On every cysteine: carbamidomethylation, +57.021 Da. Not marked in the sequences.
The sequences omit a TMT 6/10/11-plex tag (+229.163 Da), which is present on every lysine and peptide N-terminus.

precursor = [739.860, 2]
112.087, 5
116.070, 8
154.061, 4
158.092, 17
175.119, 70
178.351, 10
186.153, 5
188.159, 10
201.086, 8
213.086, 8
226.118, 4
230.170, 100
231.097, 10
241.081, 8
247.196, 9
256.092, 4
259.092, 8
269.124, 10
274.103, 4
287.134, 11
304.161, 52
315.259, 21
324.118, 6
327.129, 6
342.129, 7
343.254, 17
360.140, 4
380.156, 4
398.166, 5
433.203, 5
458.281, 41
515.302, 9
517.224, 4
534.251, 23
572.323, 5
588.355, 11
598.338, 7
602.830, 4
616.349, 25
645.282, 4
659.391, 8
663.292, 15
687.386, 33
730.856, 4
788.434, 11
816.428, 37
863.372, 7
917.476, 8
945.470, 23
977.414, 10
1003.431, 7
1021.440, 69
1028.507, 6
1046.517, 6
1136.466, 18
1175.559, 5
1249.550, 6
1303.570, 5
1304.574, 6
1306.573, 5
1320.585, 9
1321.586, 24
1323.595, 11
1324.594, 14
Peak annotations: 112.087 imm. R-NH3, 158.092 y1-NH3, 175.119 y1, 201.086 int(AE), 213.086 int(ET-H2O), 230.170 cleaved tag, 231.097 int(ET), 241.081 int(EE-H2O), 256.092 int(DGT-H2O), 259.092 int(EE), 274.103 int(DGT), 287.134 y2-NH3, 304.161 y2, 315.259 a1, 342.129 int(EET-H2O), 343.254 b1, 360.140 int(EET), 433.203 y3, 458.281 b2, 515.302 b3, 517.224 y4-NH3, 534.251 y4, 588.355 a4, 598.338 b4-H2O, 616.349 b4, 645.282 y5-H2O, 659.391 a5, 663.292 y5, 687.386 b5, 730.856 prec-H2O^2, 788.434 a6, 816.428 b6, 863.372 y7, 917.476 a7, 945.470 b7, 1003.431 y9-H2O, 1021.440 y9, 1028.507 b8-H2O, 1046.517 b8, 1136.466 y10, 1175.559 b9
Sequences that fit: {"IDGTAEETEER": 0.99}
Molecular formula: C57[13C]4H100N15[15N]O26
Matched intensity: 81%
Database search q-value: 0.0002
Organism: Homo sapiens

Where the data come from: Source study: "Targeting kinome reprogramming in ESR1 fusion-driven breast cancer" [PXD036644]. Species in the dataset: Homo sapiens and Mus musculus. Experimental condition: material: patient-derived xenograft tumor; clinical group: ER-positive breast cancer; fraction: 04. The protease here was trypsin. Fragmentation was carried out by HCD, with LTQ Orbitrap as the instrument.